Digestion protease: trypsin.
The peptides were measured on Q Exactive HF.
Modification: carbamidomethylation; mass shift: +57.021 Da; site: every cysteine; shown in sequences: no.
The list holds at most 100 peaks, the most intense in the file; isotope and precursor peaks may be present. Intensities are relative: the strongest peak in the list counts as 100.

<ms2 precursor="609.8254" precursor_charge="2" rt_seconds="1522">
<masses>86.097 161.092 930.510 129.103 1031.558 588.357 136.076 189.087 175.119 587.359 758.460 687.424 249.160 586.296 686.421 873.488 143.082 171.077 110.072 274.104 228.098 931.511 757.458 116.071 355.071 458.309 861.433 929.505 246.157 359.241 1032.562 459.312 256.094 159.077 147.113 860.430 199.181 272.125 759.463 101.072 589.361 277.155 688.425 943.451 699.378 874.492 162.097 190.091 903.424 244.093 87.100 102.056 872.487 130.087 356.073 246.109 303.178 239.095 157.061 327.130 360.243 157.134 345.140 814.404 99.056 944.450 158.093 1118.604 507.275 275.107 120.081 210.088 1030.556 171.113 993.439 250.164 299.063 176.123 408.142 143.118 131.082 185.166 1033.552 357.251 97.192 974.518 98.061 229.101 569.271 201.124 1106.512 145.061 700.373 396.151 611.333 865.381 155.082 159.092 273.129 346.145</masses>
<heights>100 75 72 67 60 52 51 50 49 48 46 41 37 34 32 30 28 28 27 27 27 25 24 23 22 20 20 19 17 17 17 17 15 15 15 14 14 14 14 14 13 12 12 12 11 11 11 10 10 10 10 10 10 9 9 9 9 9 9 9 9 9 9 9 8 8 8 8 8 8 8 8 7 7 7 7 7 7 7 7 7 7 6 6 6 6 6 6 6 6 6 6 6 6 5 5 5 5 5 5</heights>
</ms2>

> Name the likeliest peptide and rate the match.
TSTGDAVEVIAR - near certain, 99%

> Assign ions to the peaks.
imm. L/I (86.10) | imm. L/I isotope (87.10) | imm. E (102.06) | y1-NH3 (158.09) | a2 (161.09) | a2 isotope (162.10) | b2-H2O (171.08) | y1 (175.12) | y1 isotope (176.12) | b2 (189.09) | b2 isotope (190.09) | STG-H2O internal (228.10) | STG-H2O internal isotope (229.10) | GDA internal (244.09) | STG internal (246.11) | y2 (246.16) | TGD-H2O internal (256.09) | b3-H2O (272.13) | b3-H2O isotope (273.13) | TGD internal (274.10) | TGD internal isotope (275.11) | TGDA internal (345.14) | y3 (359.24) | y3 isotope (360.24) | y4 (458.31) | y6 (686.42) | y7 (757.46) | y8 (872.49) | y9 (929.51) | y10 (1030.56)